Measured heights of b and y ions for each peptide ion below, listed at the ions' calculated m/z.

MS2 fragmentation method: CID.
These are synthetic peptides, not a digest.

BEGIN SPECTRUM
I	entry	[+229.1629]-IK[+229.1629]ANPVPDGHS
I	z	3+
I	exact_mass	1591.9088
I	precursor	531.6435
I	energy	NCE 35
Ion m/z & int & ion \\
243.109 & 1 & y2 \\
300.130 & 8 & y3 \\
343.254 & 1 & b1 \\
350.760 & 2 & b2++ \\
386.278 & 3 & b3++ \\
443.300 & 29 & b4++ \\
491.826 & 12 & b5++ \\
512.210 & 13 & y5 \\
541.360 & 52 & b6++ \\
625.838 & 2 & y10++ \\
647.400 & 100 & b8++ \\
675.911 & 34 & b9++ \\
708.331 & 3 & y7 \\
885.592 & 3 & b4 \\
1081.713 & 1 & b6 \\
END SPECTRUM

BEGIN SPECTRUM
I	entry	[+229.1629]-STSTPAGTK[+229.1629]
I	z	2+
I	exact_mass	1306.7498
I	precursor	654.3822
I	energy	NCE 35
Ion m/z & int & ion \\
303.195 & 1 & y4++ \\
317.202 & 13 & b1 \\
376.276 & 16 & y1 \\
402.245 & 1 & y6++ \\
418.250 & 14 & b2 \\
445.761 & 1 & y7++ \\
477.323 & 10 & y2 \\
496.285 & 1 & y8++ \\
505.282 & 20 & b3 \\
534.345 & 22 & y3 \\
605.382 & 11 & y4 \\
606.330 & 58 & b4 \\
702.435 & 100 & y5 \\
703.382 & 31 & b5 \\
774.419 & 9 & b6 \\
803.482 & 18 & y6 \\
831.441 & 6 & b7 \\
890.514 & 18 & y7 \\
932.489 & 8 & b8 \\
991.562 & 14 & y8 \\
END SPECTRUM

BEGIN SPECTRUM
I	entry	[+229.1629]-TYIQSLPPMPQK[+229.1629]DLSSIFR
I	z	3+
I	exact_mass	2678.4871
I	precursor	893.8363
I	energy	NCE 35
Ion m/z & int & ion \\
331.218 & 3 & b1 \\
494.281 & 8 & b2 \\
597.856 & 1 & y8++ \\
607.365 & 11 & b3 \\
609.336 & 3 & y5 \\
710.411 & 21 & y10++ \\
722.420 & 22 & y6 \\
735.424 & 13 & b4 \\
775.932 & 3 & y11++ \\
822.456 & 23 & b5 \\
824.458 & 9 & y12++ \\
837.446 & 6 & y7 \\
872.984 & 100 & y13++ \\
922.031 & 1 & b12++ \\
929.527 & 5 & y14++ \\
935.540 & 23 & b6 \\
973.043 & 6 & y15++ \\
979.545 & 15 & b13++ \\
1032.593 & 1 & b7 \\
1036.087 & 2 & b14++ \\
1037.072 & 5 & y16++ \\
1079.603 & 1 & b15++ \\
1093.614 & 5 & y17++ \\
1175.146 & 2 & y18++ \\
1194.704 & 1 & y8 \\
1253.195 & 5 & b18++ \\
1260.686 & 4 & b9 \\
1419.816 & 9 & y10 \\
1550.856 & 1 & y11 \\
1647.909 & 3 & y12 \\
1744.962 & 7 & y13 \\
END SPECTRUM

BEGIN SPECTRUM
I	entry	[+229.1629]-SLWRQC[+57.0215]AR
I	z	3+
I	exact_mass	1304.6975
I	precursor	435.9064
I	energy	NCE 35
Ion m/z & int & ion \\
175.119 & 24 & y1 \\
203.597 & 2 & y3++ \\
246.156 & 13 & y2 \\
267.626 & 5 & y4++ \\
317.202 & 26 & b1 \\
345.677 & 4 & y5++ \\
386.737 & 58 & b4++ \\
406.187 & 76 & y3 \\
450.766 & 18 & b5++ \\
495.259 & 12 & y7++ \\
530.782 & 61 & b6++ \\
534.245 & 74 & y4 \\
566.300 & 100 & b7++ \\
616.366 & 32 & b3 \\
772.467 & 1 & b4 \\
END SPECTRUM

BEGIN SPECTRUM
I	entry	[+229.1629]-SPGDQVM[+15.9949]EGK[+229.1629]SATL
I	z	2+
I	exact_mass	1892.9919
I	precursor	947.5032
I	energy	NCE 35
Ion m/z & int & ion \\
317.202 & 18 & b1 \\
586.303 & 100 & b4 \\
714.362 & 18 & b5 \\
752.398 & 18 & b10++ \\
789.406 & 36 & y13++ \\
795.914 & 9 & b11++ \\
805.498 & 36 & y6 \\
813.430 & 18 & b6 \\
831.432 & 27 & b12++ \\
881.956 & 27 & b13++ \\
1081.576 & 9 & y8 \\
1089.508 & 18 & b8 \\
1308.703 & 36 & y10 \\
1577.804 & 18 & y13 \\
END SPECTRUM

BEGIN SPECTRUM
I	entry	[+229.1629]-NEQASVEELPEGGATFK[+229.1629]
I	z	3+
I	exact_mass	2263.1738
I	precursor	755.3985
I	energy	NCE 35
Ion m/z & int & ion \\
376.276 & 54 & y1 \\
376.729 & 10 & y5++ \\
473.256 & 4 & b2 \\
518.287 & 79 & y8++ \\
523.344 & 71 & y2 \\
574.829 & 9 & y9++ \\
601.314 & 7 & b3 \\
624.392 & 60 & y3 \\
639.351 & 5 & y10++ \\
672.351 & 10 & b4 \\
695.429 & 15 & y4 \\
703.872 & 10 & y11++ \\
759.383 & 8 & b5 \\
809.472 & 21 & y6 \\
858.452 & 42 & b6 \\
896.470 & 4 & y15++ \\
938.514 & 4 & y7 \\
987.494 & 8 & b7 \\
1035.567 & 73 & y8 \\
1116.537 & 25 & b8 \\
1148.651 & 2 & y9 \\
1229.621 & 100 & b9 \\
1512.738 & 2 & b12 \\
END SPECTRUM

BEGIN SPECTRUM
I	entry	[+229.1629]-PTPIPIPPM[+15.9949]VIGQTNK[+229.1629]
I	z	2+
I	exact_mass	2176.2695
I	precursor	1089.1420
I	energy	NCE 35
Ion m/z & int & ion \\
376.276 & 9 & y1 \\
428.271 & 20 & b2 \\
490.319 & 7 & y2 \\
591.366 & 7 & y3 \\
638.407 & 75 & b4 \\
665.374 & 9 & y10++ \\
719.425 & 2 & y4 \\
735.460 & 7 & b5 \\
770.442 & 2 & y12++ \\
776.446 & 23 & y5 \\
848.544 & 100 & b6 \\
875.510 & 5 & y14++ \\
889.530 & 9 & y6 \\
945.597 & 7 & b7 \\
988.599 & 5 & y7 \\
1135.634 & 2 & y8 \\
1232.687 & 5 & y9 \\
1288.754 & 2 & b10 \\
1329.740 & 70 & y10 \\
1401.838 & 7 & b11 \\
1458.859 & 2 & b12 \\
1539.877 & 39 & y12 \\
1586.918 & 2 & b13 \\
1687.965 & 7 & b14 \\
1750.013 & 11 & y14 \\
END SPECTRUM

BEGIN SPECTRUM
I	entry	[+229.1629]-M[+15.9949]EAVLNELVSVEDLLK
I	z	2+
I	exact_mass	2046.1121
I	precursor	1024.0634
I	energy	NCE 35
Ion m/z & int & ion \\
373.281 & 26 & y3 \\
377.206 & 8 & b1 \\
488.308 & 29 & y4 \\
506.248 & 7 & b2 \\
572.827 & 8 & y10++ \\
577.285 & 17 & b3 \\
617.350 & 28 & y5 \\
676.354 & 64 & b4 \\
686.390 & 4 & y12++ \\
716.419 & 17 & y6 \\
789.438 & 38 & b5 \\
803.451 & 73 & y7 \\
835.964 & 4 & y15++ \\
902.519 & 23 & y8 \\
903.481 & 40 & b6 \\
1032.523 & 62 & b7 \\
1144.646 & 8 & y10 \\
1145.607 & 42 & b8 \\
1244.676 & 100 & b9 \\
1258.689 & 28 & y11 \\
1331.708 & 19 & b10 \\
1371.773 & 41 & y12 \\
1430.776 & 17 & b11 \\
1470.841 & 19 & y13 \\
1541.879 & 16 & y14 \\
1559.819 & 34 & b12 \\
1670.921 & 12 & y15 \\
1674.846 & 20 & b13 \\
1787.930 & 15 & b14 \\
1901.014 & 4 & b15 \\
END SPECTRUM

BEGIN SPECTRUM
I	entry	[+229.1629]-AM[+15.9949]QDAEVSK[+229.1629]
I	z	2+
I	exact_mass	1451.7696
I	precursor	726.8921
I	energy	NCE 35
Ion m/z & int & ion \\
301.207 & 12 & b1 \\
376.276 & 30 & y1 \\
381.732 & 1 & y5++ \\
448.243 & 5 & b2 \\
463.308 & 37 & y2 \\
503.274 & 2 & y7++ \\
562.376 & 40 & y3 \\
576.301 & 7 & b3 \\
691.419 & 84 & y4 \\
762.365 & 14 & b5 \\
762.456 & 100 & y5 \\
877.483 & 12 & y6 \\
891.408 & 24 & b6 \\
990.476 & 24 & b7 \\
1005.541 & 10 & y7 \\
1077.508 & 10 & b8 \\
1152.577 & 8 & y8 \\
END SPECTRUM

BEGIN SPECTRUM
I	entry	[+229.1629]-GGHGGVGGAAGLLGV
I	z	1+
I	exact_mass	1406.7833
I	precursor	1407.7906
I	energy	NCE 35
Ion m/z & int & ion \\
481.272 & 9 & b3 \\
538.294 & 10 & b4 \\
595.315 & 18 & b5 \\
694.383 & 31 & b6 \\
714.414 & 1 & y9 \\
751.405 & 18 & b7 \\
808.426 & 25 & b8 \\
879.463 & 47 & b9 \\
927.526 & 5 & y12 \\
950.501 & 44 & b10 \\
1007.522 & 49 & b11 \\
1064.585 & 8 & y13 \\
1120.606 & 92 & b12 \\
1121.606 & 15 & y14 \\
1233.690 & 100 & b13 \\
1290.712 & 35 & b14 \\
END SPECTRUM

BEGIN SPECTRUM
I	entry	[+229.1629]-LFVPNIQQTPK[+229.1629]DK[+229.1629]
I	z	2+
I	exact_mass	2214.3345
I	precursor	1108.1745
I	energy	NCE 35
Ion m/z & int & ion \\
343.254 & 6 & b1 \\
376.276 & 13 & y1 \\
490.323 & 28 & b2 \\
491.303 & 5 & y2 \\
589.391 & 52 & b3 \\
708.435 & 2 & y8++ \\
800.487 & 5 & b5 \\
813.983 & 35 & y10++ \\
848.561 & 1 & y3 \\
863.517 & 3 & y11++ \\
913.571 & 9 & b6 \\
920.540 & 29 & b12++ \\
937.051 & 10 & y12++ \\
945.613 & 29 & y4 \\
1041.629 & 7 & b7 \\
1046.661 & 15 & y5 \\
1169.688 & 7 & b8 \\
1174.720 & 5 & y6 \\
1270.736 & 11 & b9 \\
1302.778 & 7 & y7 \\
1415.862 & 3 & y8 \\
1529.905 & 2 & y9 \\
1626.958 & 100 & y10 \\
1725.046 & 2 & b11 \\
1726.026 & 8 & y11 \\
1840.073 & 21 & b12 \\
1873.095 & 5 & y12 \\
END SPECTRUM